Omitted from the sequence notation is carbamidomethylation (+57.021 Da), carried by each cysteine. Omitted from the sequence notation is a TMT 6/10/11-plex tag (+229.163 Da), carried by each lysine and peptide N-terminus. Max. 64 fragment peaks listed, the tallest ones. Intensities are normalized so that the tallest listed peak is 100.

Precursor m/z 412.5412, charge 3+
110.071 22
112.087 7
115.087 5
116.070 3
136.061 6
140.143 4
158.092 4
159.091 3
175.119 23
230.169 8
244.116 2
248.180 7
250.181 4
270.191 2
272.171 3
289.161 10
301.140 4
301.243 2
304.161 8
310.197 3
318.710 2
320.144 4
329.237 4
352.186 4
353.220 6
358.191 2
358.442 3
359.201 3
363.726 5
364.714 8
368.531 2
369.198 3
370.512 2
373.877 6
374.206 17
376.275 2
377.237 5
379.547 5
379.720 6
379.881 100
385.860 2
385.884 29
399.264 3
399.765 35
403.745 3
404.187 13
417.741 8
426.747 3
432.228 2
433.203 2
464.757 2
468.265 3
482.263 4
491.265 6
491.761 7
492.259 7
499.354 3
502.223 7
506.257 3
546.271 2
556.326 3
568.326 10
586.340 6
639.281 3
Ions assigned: 175.12 y1, 304.16 y2, 433.20 y3, 499.35 b2, 250.18 b2^2, 318.71 b3^2, 158.09 y1-NH3, 502.22 y4-H3PO4, 639.28 y5-H3PO4, 320.14 y5-H3PO4^2, 310.20 b3-NH3^2, 353.22 b4-H3PO4^2, 417.74 b5-H3PO4^2, 482.26 b6-H3PO4^2, 379.88 precursor-H3PO4^3, 110.07 Imm-H, 112.09 Imm-R-NH3, 230.17 cleaved tag
Candidates, best first: {"LRHS[Phospho]EER": "secure"}
Mods: phosphorylation on S4 | Theoretical neutral mass: 1234.6022 Da | Precursor mass error: -0.4 ppm | Matched intensity: 45% | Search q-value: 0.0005 | Neutral mass: 1234.602 Da

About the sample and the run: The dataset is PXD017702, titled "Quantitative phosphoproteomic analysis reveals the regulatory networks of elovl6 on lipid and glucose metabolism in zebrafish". Source organism: Danio rerio. Recorded for this sample: material: liver; extract: IMAC phosphopeptide enrichment; tmt mix: wild type and elovl6 knockout livers. Digestion protease: trypsin. Spectra were acquired by HCD fragmentation; the instrument was Q Exactive Plus.